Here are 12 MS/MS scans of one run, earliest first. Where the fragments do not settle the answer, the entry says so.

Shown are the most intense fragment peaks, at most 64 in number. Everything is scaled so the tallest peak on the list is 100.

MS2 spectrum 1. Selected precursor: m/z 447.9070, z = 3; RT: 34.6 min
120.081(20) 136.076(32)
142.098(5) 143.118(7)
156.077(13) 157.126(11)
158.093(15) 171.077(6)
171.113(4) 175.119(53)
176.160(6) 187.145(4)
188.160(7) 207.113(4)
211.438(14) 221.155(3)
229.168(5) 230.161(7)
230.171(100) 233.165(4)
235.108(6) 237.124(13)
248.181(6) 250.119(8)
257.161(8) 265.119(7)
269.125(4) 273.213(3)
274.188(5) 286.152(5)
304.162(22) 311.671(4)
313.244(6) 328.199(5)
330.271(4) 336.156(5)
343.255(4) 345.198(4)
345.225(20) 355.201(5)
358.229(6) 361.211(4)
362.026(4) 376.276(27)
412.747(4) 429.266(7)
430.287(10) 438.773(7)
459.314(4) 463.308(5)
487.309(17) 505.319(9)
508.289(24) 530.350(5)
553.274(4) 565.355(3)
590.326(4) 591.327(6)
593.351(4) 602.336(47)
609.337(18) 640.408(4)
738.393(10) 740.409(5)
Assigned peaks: y1 = 175.119 | y2 = 274.188 | y3 = 345.225 | y4 = 508.289 | y5 = 609.337 | b2 = 487.309 | b3 = 602.336 | y1-NH3 = 158.093 | y2-NH3 = 257.161 | y3-NH3 = 328.199 | y5-H2O = 591.327 | a1 = 330.271 | a2 = 459.314 | internal TYA = 336.156 | imm Y = 136.076 | cleaved tag = 230.171
First choice: K[TMT6plex]EDMTYAVR
Confidence in the match: very likely, 95%
Next best: none close
Monoisotopic mass: 1340.6961 Da | Backbone bonds with an ion: 7 of 8 | From protein: Serine/arginine-rich splicing factor 1 (Srsf1, Q6PDM2)

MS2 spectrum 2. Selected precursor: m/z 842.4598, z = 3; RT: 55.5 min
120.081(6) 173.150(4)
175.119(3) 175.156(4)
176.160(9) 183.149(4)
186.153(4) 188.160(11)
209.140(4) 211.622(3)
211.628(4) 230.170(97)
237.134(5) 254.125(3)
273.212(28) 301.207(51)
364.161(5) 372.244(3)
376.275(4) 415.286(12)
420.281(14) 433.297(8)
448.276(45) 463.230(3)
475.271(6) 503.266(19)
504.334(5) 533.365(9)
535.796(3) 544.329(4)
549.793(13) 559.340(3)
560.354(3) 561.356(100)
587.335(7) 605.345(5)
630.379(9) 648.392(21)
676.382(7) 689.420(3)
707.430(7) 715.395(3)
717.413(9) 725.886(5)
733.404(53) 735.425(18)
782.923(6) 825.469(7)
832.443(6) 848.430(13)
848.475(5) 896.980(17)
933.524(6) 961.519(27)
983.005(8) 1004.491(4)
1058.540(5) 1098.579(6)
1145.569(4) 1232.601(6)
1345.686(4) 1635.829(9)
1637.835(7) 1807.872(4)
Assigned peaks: y2 = 504.334 | y4 = 676.382 | y5 = 733.404 | b1 = 301.207 | b2 = 448.276 | b3 = 561.356 | b4 = 648.392 | b5 = 735.425 | b7 = 961.519 | b8 = 1098.579 | b8 2+ = 549.793 | b12 2+ = 782.923 | y3-NH3 = 544.329 | b4-H2O = 630.379 | b5-H2O = 717.413 | b11-NH3 2+ = 725.886 | a1 = 273.212 | a2 = 420.281 | a3 = 533.365 | a5 = 707.430 | a7 = 933.524 | internal HV-CO = 209.140 | internal HV = 237.134 | internal PEH = 364.161 | internal GK[TMT6plex] = 415.286 | internal PEHV = 463.230 | internal GN[Deamidated]GK[TMT6plex] = 587.335 | imm F = 120.081 | cleaved tag = 230.170
First choice: [TMT6plex]-AFLSSPEHVNRPINGN[Deamidated]GK[TMT6plex]Q via the M+1 peak
Confidence in the match: very likely, 85%
Next best: other [long shot, 15%]
Monoisotopic mass: 2523.3600 Da | Backbone bonds with an ion: 11 of 18

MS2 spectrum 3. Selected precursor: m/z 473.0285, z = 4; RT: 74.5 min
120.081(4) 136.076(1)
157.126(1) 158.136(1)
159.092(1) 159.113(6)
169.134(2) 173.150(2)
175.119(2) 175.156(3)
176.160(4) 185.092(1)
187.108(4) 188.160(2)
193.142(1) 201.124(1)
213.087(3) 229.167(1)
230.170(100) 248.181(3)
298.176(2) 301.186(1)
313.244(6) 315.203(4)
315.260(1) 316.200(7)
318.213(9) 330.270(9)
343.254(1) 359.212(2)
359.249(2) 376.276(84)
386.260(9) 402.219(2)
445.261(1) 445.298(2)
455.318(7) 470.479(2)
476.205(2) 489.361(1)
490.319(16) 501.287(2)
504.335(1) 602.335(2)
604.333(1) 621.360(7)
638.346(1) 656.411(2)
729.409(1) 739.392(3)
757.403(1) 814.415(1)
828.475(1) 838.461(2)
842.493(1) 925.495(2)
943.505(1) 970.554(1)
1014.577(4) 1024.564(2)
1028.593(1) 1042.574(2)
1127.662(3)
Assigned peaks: y1 = 376.276 | y2 = 490.319 | y3 = 621.360 | b2 = 187.108 | b6 = 656.411 | b10 = 1042.574 | y1-NH3 = 359.249 | y3-NH3 = 604.333 | y4-NH3 2+ = 359.212 | b10-H2O = 1024.564 | a2 = 159.113 | a10 = 1014.577 | cleaved tag = 230.170
First choice: VSVTIRPGMTLLMNK[TMT6plex]
Confidence in the match: very likely, 90%
Next best: none close
Monoisotopic mass: 1888.0841 Da | Backbone bonds with an ion: 6 of 14

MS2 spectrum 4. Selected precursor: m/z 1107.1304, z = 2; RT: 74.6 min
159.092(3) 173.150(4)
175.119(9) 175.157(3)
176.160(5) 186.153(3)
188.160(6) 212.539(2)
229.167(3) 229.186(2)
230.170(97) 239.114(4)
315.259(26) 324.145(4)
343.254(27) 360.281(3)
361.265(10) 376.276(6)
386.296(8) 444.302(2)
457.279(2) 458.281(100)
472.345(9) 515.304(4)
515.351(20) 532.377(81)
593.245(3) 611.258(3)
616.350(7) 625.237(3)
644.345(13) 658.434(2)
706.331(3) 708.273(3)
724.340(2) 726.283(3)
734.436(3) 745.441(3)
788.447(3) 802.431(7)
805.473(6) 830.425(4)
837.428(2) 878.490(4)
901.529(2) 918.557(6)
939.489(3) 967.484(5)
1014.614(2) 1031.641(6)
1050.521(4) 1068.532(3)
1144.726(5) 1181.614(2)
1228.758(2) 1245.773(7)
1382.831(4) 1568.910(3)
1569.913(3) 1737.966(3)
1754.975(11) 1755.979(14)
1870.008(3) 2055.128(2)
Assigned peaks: y1 = 175.119 | y2 = 532.377 | y4 = 734.436 | y5 = 805.473 | y6 = 918.557 | y7 = 1031.641 | y8 = 1144.726 | y9 = 1245.773 | y10 = 1382.831 | y11 = 1568.910 | y13 = 1754.975 | y14 = 1870.008 | b1 = 343.254 | b2 = 458.281 | b3 = 515.304 | b4 = 644.345 | b5 = 830.425 | b6 = 967.484 | b7 = 1068.532 | b8 = 1181.614 | y2-NH3 = 515.351 | y5-NH3 = 788.447 | y6-NH3 = 901.529 | y7-NH3 = 1014.614 | y9-NH3 = 1228.758 | b7-H2O = 1050.521 | a1 = 315.259 | a4 = 616.350 | a5 = 802.431 | a6 = 939.489 | internal HT = 239.114 | internal WH = 324.145 | imm W = 159.092 | cleaved tag = 230.170 | y11 13C = 1569.913 | y13 13C = 1755.979
First choice: [TMT6plex]-IN[Deamidated]GEWHTIILASDK[TMT6plex]R via the M+1 peak
Confidence in the match: very likely, 90%
Next best: none close
Monoisotopic mass: 2211.2417 Da | Backbone bonds with an ion: 13 of 14

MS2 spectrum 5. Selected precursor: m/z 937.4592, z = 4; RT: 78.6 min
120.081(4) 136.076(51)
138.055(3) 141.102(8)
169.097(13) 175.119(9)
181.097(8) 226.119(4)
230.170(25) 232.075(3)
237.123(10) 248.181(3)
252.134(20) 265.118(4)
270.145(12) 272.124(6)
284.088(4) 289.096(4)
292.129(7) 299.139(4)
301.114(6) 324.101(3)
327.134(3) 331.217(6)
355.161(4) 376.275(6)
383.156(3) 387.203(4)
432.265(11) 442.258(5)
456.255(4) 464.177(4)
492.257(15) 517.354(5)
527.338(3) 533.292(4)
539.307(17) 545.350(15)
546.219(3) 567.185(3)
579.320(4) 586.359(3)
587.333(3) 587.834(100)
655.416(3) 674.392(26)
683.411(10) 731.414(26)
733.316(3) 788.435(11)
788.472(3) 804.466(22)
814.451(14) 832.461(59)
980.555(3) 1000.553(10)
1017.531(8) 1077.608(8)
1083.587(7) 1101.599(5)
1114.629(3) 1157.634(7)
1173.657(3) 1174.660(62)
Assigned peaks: y1 = 175.119 | y4 = 492.257 | y6 = 980.555 | y7 = 1077.608 | y7 2+ = 539.307 | y8 = 1174.660 | y8 2+ = 587.834 | b1 = 331.217 | b2 = 432.265 | b3 = 545.350 | b4 = 674.392 | b5 = 731.414 | b6 = 832.461 | y8-NH3 = 1157.634 | y8-NH3 2+ = 579.320 | b3-H2O = 527.338 | b6-H2O = 814.451 | a3 = 517.354 | a6 = 804.466 | internal C[Carbamidomethyl]A = 232.075 | internal TY-CO = 237.123 | internal TY = 265.118 | internal GTP[Oxidation] = 272.124 | internal C[Carbamidomethyl]AG = 289.096 | internal YQ = 292.129 | internal YY-CO = 299.139 | internal QGD = 301.114 | internal YC[Carbamidomethyl] = 324.101 | internal YY = 327.134 | internal YQGD = 464.177 | internal PMK[TMT6plex] = 586.359 | internal PPMK[TMT6plex] = 683.411 | imm Y = 136.076 | cleaved tag = 230.170
First choice: [TMT6plex]-TTLEGTP[Oxidation]ATYQGDVYYC[Carbamidomethyl]AGYDPPMK[TMT6plex]PYGR via the M+1 peak
Confidence in the match: very likely, 90%
Next best: none close
Monoisotopic mass: 3744.7846 Da | Backbone bonds with an ion: 11 of 28 | From protein: Heme-binding protein 1 (Hebp1, Q9R257)

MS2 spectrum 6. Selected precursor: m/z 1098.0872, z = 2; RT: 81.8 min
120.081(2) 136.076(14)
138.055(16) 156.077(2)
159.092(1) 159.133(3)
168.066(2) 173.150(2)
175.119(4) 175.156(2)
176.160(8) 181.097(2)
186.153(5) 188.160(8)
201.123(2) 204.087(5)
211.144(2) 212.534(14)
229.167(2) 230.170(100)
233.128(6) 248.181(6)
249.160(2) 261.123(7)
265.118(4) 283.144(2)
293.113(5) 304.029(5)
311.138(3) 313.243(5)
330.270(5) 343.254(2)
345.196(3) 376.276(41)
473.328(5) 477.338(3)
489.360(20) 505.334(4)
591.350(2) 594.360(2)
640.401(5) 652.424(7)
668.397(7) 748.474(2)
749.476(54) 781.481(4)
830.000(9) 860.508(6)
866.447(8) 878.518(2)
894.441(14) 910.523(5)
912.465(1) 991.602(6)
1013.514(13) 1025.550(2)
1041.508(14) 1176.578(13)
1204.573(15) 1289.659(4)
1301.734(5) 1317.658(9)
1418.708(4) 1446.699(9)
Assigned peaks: y1 = 376.276 | y2 = 489.360 | y3 = 652.424 | y4 = 749.476 | y5 = 878.518 | y6 = 991.602 | y8 = 1301.734 | y9 2+ = 830.000 | b2 = 293.113 | b5 = 894.441 | b6 = 1041.508 | b7 = 1204.573 | b8 = 1317.658 | b9 = 1446.699 | y5-H2O = 860.508 | a2 = 265.118 | a5 = 866.447 | a6 = 1013.514 | a7 = 1176.578 | a8 = 1289.659 | a9 = 1418.708 | internal PY-CO = 233.128 | internal PY = 261.123 | internal FY-CO = 283.144 | internal FY = 311.138 | internal K[TMT6plex]F-CO = 477.338 | internal K[TMT6plex]F = 505.334 | internal K[TMT6plex]FY = 668.397 | internal K[TMT6plex]FYL = 781.481 | imm F = 120.081 | imm Y = 136.076 | cleaved tag = 230.170
First choice: YEEDK[TMT6plex]FYLEPYLK[TMT6plex]
Confidence in the match: near certain, 99%
Next best: none close
Monoisotopic mass: 2194.1604 Da | Backbone bonds with an ion: 10 of 12 | From protein: Cytochrome b-c1 complex subunit 7 (Uqcrb, Q9D855)

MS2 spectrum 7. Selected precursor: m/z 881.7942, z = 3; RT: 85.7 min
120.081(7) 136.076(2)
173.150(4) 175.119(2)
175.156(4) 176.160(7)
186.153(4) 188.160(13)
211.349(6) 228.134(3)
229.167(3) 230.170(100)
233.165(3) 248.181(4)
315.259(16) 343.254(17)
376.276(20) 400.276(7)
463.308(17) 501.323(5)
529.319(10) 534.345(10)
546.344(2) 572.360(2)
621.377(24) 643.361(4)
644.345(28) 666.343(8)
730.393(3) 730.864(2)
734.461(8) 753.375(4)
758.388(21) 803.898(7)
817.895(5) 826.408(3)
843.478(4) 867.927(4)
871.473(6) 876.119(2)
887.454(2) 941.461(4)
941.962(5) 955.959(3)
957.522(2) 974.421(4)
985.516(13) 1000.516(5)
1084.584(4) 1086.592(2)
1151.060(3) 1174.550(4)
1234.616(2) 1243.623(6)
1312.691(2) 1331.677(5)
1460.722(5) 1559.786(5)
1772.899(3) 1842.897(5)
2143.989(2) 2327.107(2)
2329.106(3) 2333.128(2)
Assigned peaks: no ion series assigned
First choice: unknown

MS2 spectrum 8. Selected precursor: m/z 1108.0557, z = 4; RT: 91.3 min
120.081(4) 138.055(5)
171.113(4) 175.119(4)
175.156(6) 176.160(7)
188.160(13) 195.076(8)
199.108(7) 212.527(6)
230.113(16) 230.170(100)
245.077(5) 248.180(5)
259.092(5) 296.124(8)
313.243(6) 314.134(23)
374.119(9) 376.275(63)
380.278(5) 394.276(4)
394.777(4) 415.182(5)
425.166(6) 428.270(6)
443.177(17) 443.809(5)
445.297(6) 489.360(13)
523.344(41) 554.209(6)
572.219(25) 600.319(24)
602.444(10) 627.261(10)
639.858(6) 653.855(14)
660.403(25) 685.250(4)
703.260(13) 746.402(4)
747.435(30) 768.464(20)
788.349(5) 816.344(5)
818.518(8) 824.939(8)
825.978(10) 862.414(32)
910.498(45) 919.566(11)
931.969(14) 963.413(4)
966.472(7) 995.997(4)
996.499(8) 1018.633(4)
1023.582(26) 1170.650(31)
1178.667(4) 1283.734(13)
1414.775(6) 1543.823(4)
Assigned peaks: y1 = 376.275 | y2 = 489.360 | y3 = 602.444 | y5 = 818.518 | y6 = 919.566 | y7 = 1018.633 | y8 = 1178.667 | y9 2+ = 768.464 | y10 2+ = 825.978 | b2 = 428.270 | b4 = 600.319 | b6 = 862.414 | b8 2+ = 653.855 | b13 2+ = 931.969 | b14 2+ = 995.997 | imm F = 120.081 | cleaved tag = 230.170 | b14 2+ 13C = 996.499
First choice: [TMT6plex]-PTGDFDSK[TMT6plex]PSWADQVEEEGEDDK[TMT6plex]C[Carbamidomethyl]VTSELLK[TMT6plex] via the M+1 peak
Confidence in the match: toss-up, 60%
Next best: [TMT6plex]-PTGDFDSK[TMT6plex]PSWADQ[Deamidated]VEEEGEDDK[TMT6plex]C[Carbamidomethyl]VTSELLK[TMT6plex] [long shot, 25%]; other [long shot, 15%]
Either deamidation, or the instrument picked a heavier isotope.

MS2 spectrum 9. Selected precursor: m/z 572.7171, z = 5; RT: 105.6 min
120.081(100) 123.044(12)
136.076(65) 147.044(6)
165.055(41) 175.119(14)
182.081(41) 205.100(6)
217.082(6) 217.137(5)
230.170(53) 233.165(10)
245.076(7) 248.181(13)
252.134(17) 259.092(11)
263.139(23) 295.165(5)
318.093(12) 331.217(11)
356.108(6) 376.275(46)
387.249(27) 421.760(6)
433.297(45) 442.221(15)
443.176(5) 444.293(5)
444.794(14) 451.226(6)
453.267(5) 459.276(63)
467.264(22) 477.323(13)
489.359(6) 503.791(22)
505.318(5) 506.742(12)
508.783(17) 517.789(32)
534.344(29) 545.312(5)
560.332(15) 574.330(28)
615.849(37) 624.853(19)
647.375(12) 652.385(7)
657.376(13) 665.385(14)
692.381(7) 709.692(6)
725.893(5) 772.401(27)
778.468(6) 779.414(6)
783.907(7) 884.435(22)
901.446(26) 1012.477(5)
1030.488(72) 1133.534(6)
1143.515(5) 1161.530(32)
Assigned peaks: y1 = 376.275 | y2 = 433.297 | y3 = 534.344 | y4 = 665.385 | y5 = 778.468 | b3 2+ = 387.249 | b4 2+ = 467.264 | b5 2+ = 517.789 | b6 2+ = 574.330 | b7 2+ = 624.853 | y4-H2O = 647.375 | b5-H2O 2+ = 508.783 | b7-H2O 2+ = 615.849 | internal DSD = 318.093 | cleaved tag = 230.170
First choice: [TMT6plex]-K[TMT6plex]ADC[Carbamidomethyl]TITM[Oxidation]ADSDLLALMTGK[TMT6plex] via the M+1 peak
Confidence in the match: very likely, 85%
Next best: other [long shot, 15%]
Monoisotopic mass: 2857.5208 Da | Backbone bonds with an ion: 10 of 19 | From protein: Sterol carrier protein 2 (Scp2, P32020)

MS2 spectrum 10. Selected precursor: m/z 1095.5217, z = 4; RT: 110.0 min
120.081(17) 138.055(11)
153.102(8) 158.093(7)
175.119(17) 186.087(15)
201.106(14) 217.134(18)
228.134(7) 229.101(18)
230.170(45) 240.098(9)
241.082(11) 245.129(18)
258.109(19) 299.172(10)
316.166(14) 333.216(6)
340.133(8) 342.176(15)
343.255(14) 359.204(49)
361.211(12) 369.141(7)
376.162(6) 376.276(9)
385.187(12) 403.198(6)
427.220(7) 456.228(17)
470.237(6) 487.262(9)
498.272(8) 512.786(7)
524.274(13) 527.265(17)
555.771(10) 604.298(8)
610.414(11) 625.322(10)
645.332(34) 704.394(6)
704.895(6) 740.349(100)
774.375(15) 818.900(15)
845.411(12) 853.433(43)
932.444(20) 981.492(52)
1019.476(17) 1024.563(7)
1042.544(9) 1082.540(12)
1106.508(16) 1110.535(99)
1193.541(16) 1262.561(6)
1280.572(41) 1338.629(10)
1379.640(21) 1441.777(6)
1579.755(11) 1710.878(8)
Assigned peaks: y1 = 175.119 | y3 = 359.204 | y4 = 487.262 | y6 = 645.332 | y7 = 774.375 | y8 = 845.411 | y9 = 932.444 | y10 = 1019.476 | y11 = 1106.508 | y12 = 1193.541 | y13 = 1280.572 | y14 = 1379.640 | y16 = 1579.755 | b1 = 361.211 | b2 = 524.274 | b3 = 625.322 | b4 = 740.349 | b5 = 853.433 | b6 = 981.492 | b7 = 1110.535 | b9 = 1338.629 | y1-NH3 = 158.093 | y3-NH3 = 342.176 | y4-NH3 = 470.237 | y13-H2O = 1262.561 | a1 = 333.216 | a7 = 1082.540 | internal NA = 186.087 | internal PM-CO = 201.106 | internal LN = 228.134 | internal PM = 229.101 | internal QE-H2O = 240.098 | internal QE = 258.109 | internal LNA = 299.172 | internal FGGN = 376.162 | internal PMLN = 456.228 | internal PMLNA = 527.265 | imm F = 120.081 | cleaved tag = 230.170
First choice: [TMT6plex]-MYTDIQEPMLNAAQEQFGGNP[Oxidation]FASLVSSSSSAEGTQPSR via the M+1 peak
Confidence in the match: very likely, 95%
Next best: none close
Monoisotopic mass: 4377.0368 Da | Backbone bonds with an ion: 21 of 38 | From protein: Ubiquilin-1 (Ubqln1, Q8R317)

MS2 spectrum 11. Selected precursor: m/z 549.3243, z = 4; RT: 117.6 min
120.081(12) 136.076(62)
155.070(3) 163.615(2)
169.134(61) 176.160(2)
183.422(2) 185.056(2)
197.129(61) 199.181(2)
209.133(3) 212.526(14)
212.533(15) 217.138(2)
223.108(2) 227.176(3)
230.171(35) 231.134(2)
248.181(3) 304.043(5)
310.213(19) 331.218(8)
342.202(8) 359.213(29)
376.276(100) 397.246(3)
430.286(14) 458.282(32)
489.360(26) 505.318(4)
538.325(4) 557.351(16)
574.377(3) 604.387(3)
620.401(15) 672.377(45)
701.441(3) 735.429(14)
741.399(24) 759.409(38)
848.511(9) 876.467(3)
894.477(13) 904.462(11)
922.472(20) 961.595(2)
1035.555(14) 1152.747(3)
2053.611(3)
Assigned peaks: y1 = 376.276 | y2 = 489.360 | y3 = 620.401 | y4 = 735.429 | y5 = 848.511 | y6 = 961.595 | b1 = 359.213 | b2 = 458.282 | b3 = 557.351 | b4 = 672.377 | b5 = 759.409 | b6 = 922.472 | b7 = 1035.555 | b5-H2O = 741.399 | b6-H2O = 904.462 | a1 = 331.218 | a2 = 430.286 | a6 = 894.477 | internal PV-CO = 169.134 | internal PV = 197.129 | internal IL-CO = 199.181 | internal IL = 227.176 | internal LPV = 310.213 | internal ILD = 342.202 | internal PVILD = 538.325 | imm Y = 136.076 | cleaved tag = 230.171
First choice: [TMT6plex]-EVVDSYLPVILDMIK[TMT6plex] via the M+2 peak
Confidence in the match: near certain, 99%
Next best: none close
Monoisotopic mass: 2191.2580 Da | Backbone bonds with an ion: 13 of 14 | From protein: Prosaposin (Psap, Q61207)

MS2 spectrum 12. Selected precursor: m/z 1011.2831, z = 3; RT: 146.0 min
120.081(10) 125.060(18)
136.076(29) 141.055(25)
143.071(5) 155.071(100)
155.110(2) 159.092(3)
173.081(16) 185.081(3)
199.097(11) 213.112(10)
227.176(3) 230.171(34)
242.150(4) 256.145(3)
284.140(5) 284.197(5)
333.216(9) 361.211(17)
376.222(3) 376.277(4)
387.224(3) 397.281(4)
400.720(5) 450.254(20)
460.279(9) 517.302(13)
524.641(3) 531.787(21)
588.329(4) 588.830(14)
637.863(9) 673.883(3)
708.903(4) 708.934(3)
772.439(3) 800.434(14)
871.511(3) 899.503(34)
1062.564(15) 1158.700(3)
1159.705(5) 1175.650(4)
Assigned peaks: b1 = 361.211 | b2 = 460.279 | b3 = 517.302 | b5 = 800.434 | b6 = 899.503 | b7 = 1062.564 | b8 = 1175.650 | y10-NH3 = 1158.700 | a1 = 333.216 | a5 = 772.439 | a6 = 871.511 | internal VAA = 242.150 | internal LVA = 284.197 | internal VYL = 376.222 | internal AVLL = 397.281 | imm F = 120.081 | imm Y = 136.076 | imm W = 159.092 | cleaved tag = 230.171 | y10-NH3 13C = 1159.705
First choice: [TMT6plex]-MVGPWVYLVAAVLLIGLILFLTRSR via the M+2 peak
Confidence in the match: very likely, 90%
Next best: none close
Monoisotopic mass: 3028.8231 Da | Backbone bonds with an ion: 7 of 24 | From protein: DDRGK domain-containing protein 1 (Ddrgk1, Q80WW9)

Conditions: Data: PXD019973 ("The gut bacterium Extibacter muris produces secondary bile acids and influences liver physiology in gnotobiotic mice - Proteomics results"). Sample source (organism): Mus musculus. Experimental condition: material: liver. The peptides result from digestion with trypsin. Mass spectrometer: Q Exactive HF.